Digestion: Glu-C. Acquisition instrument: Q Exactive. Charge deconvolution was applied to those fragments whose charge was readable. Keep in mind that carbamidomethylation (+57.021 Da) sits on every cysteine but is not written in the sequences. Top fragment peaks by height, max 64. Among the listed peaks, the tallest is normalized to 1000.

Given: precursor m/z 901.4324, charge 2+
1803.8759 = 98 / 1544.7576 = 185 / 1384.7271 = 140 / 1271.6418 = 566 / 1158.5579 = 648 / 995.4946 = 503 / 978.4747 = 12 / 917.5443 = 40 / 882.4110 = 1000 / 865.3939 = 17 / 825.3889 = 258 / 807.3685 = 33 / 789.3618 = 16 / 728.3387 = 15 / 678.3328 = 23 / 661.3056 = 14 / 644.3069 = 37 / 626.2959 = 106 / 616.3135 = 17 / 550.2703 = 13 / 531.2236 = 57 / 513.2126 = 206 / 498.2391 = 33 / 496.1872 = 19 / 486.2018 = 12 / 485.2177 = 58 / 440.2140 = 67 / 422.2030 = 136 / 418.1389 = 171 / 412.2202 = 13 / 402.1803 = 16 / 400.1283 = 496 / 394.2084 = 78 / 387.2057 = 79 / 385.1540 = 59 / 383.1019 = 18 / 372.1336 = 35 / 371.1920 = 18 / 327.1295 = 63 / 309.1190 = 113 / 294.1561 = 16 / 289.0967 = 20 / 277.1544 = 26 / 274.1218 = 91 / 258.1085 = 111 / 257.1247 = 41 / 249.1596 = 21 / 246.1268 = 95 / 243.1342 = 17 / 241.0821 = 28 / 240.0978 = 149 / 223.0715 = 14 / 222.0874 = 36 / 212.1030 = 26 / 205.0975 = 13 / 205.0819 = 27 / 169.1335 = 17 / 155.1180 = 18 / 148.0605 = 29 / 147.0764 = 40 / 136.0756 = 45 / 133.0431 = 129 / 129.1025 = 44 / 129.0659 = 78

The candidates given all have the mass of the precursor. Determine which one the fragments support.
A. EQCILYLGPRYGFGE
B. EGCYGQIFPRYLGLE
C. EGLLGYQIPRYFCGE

A, which is EQCILYLGPRYGFGE. b and y ions matched in the spectrum: 15 for A, 1 for B and 2 for C.

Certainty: 0.99
Fragment assignments:
148.0605  y1
205.0819  y2
728.3387  y6
825.3889  y7
882.4110  y8
995.4946  y9
1158.5579  y10
1271.6418  y11
1384.7271  y12
1544.7576  y13
258.1085  b2
418.1389  b3
531.2236  b4
644.3069  b5
807.3685  b6
978.4747  y9-NH3
240.0978  b2-H2O
241.0821  b2-NH3
400.1283  b3-H2O
513.2126  b4-H2O
626.2959  b5-H2O
789.3618  b6-H2O
616.3135  a5
205.0975  internal-GF
246.1268  internal-CI-CO
249.1596  internal-LY-CO
274.1218  internal-CI
277.1544  internal-LY
289.0967  internal-QC
387.2057  internal-CIL
402.1803  internal-QCI
550.2703  internal-CILY
678.3328  internal-PRYGFG
133.0431  imm(C(cam))
136.0756  imm(Y)